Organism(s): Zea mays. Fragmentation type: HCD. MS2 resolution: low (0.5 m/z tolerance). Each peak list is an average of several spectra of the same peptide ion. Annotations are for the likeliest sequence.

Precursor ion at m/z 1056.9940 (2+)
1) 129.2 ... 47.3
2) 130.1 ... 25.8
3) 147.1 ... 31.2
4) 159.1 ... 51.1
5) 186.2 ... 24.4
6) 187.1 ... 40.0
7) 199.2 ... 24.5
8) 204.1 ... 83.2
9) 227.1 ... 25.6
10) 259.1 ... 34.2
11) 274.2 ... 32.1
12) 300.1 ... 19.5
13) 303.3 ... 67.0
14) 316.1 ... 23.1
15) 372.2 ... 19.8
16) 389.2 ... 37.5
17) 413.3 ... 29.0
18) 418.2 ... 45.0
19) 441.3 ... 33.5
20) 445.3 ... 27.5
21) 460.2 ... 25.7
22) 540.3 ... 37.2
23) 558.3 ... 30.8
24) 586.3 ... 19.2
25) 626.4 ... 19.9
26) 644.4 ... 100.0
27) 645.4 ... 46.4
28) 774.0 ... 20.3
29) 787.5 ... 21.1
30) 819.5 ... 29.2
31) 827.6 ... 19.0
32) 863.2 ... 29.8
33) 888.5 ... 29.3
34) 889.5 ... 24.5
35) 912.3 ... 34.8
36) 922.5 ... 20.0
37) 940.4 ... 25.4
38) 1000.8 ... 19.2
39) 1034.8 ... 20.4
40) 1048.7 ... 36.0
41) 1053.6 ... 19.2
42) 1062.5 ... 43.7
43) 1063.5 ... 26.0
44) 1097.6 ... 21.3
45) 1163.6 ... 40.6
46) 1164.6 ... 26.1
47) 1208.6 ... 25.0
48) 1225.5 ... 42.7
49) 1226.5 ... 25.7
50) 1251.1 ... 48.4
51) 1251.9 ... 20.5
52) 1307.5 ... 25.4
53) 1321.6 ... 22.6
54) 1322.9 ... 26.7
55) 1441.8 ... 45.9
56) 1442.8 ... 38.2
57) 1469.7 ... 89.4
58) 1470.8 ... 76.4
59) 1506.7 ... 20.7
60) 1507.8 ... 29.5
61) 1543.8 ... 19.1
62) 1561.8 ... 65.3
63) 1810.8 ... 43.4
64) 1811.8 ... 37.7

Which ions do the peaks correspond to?
y1 147.1, y2 204.1, y3 303.3, y4 418.2, y6 644.4, y8 888.5, y11 1321.6, y13 1506.7, y14 2+ 827.6, y15 2+ 863.2, y17 2+ 1000.8, b2 274.2, b3 389.2, b4 460.2, b9 1062.5, b10 1225.5, b12 1469.7, b15 1810.8, y1-H2O 129.2, y2-H2O 186.2, y6 M+1 645.4, b9 M+1 1063.5, b10 M+1 1226.5, b12 M+1 1470.8, b15 M+1 1811.8

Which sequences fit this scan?
IC(+57.02)DAFNANRYPFPEDVGK (high)

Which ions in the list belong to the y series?
y1, y2, y3, y4, y6, y8, y11, y13, y14, y15 and y17.

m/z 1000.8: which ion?
Assignment for m/z 1000.8: y17 2+, i.e. the last 17 residues (CDAFNANRYPFPEDVGK), charge 2+.

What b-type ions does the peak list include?
b2, b3, b4, b9, b10, b12 and b15.